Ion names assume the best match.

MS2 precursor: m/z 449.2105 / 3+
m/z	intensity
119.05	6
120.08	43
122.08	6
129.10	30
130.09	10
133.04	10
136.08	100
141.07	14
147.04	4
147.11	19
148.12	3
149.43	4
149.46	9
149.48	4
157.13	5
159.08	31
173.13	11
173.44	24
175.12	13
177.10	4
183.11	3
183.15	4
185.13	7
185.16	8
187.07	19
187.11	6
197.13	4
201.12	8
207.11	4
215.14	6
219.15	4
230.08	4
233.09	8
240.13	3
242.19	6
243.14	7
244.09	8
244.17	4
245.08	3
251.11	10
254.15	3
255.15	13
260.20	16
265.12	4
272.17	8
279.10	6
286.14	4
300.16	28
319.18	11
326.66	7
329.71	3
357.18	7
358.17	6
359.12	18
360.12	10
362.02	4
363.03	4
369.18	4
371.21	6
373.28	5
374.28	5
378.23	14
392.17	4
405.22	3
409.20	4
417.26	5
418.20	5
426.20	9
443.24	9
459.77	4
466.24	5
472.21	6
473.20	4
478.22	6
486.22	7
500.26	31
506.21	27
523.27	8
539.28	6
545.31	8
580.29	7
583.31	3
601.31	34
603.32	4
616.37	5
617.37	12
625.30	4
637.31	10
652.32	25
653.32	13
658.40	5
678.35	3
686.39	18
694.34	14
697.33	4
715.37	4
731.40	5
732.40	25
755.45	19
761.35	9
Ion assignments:
175.12 → y1 +R
272.17 → y2 +P
443.24 → y4 +GN
500.26 → y5 +G
601.31 → y6 +T
580.29 → y11^2
187.07 → b2 +DA
300.16 → b3 +L
486.22 → b5 +AD
255.15 → y2-NH3
159.08 → a2
286.14 → internal ADV
133.04 → imm C(cam)
Candidate: DALADVC[+57.0215]TGGNPR [99%]
Modifications: carbamidomethylation on C7
Chemical formula: C53H88N18O21S
Matched intensity: 20%
Bond coverage: 8 of 12
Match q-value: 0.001
Stretches of unproven order: D1-A2, A4-D5, V6-C7, G10-N11

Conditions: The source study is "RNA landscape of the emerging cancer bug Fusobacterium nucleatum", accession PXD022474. Source species: Fusobacterium nucleatum subsp. nucleatum ATCC 23726. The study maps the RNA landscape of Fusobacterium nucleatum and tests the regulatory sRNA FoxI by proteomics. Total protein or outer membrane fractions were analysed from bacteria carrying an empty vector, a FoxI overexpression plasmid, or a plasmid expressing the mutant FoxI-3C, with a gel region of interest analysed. Sample details: strain: ATCC 23726. The digesting enzyme was trypsin. Note that the data were acquired on Orbitrap Fusion with HCD fragmentation.